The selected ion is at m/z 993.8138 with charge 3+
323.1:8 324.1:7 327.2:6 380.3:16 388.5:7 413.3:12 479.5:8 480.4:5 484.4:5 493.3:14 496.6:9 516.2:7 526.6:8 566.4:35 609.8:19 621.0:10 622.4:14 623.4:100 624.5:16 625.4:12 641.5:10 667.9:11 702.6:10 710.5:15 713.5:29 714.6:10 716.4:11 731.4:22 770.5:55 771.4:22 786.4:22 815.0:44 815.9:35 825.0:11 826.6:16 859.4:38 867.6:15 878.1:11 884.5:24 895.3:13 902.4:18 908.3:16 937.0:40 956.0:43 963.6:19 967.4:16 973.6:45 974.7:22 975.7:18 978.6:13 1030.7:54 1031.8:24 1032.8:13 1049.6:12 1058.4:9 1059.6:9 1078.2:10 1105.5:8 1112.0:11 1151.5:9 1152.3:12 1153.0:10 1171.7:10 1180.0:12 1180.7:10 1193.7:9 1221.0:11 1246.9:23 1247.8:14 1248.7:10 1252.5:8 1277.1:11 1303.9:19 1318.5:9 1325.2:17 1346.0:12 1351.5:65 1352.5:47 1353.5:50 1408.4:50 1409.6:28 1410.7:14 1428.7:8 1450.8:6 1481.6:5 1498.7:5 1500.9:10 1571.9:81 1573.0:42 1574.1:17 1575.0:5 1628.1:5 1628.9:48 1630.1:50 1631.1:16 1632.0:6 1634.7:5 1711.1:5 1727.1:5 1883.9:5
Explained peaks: 566.4 (y5); 713.5 (y6); 714.6 (y6 M+1); 815.0 (y14^2); 826.6 (y7); 867.6 (b14^2); 973.6 (y8); 974.7 (y8 M+1); 1151.5 (b9); 1180.0 (y20^2); 1246.9 (y11); 1247.8 (y11 M+1); 1252.5 (b10); 1351.5 (b11); 1352.5 (b11 M+1); 1408.4 (b24-H2O^2); 1628.9 (y14); 1630.1 (y14 M+1); 1634.7 (b13)
Peptide candidates:
1) DC[Carbamidomethyl]GC[Carbamidomethyl]KPC[Carbamidomethyl]IC[Carbamidomethyl]TVPE[Carbamidomethyl]VSSVFIFPPKPK | leaning

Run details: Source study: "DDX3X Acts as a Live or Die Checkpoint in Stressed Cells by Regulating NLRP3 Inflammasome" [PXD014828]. The material is from Mus musculus. Experimental condition: material: bone marrow-derived macrophages; extract: antibody immunoprecipitate, in-gel trypsin/LysC digest. Digest: trypsin. Instrument of acquisition: Q Exactive. MS2 resolution: low (0.5 m/z tolerance).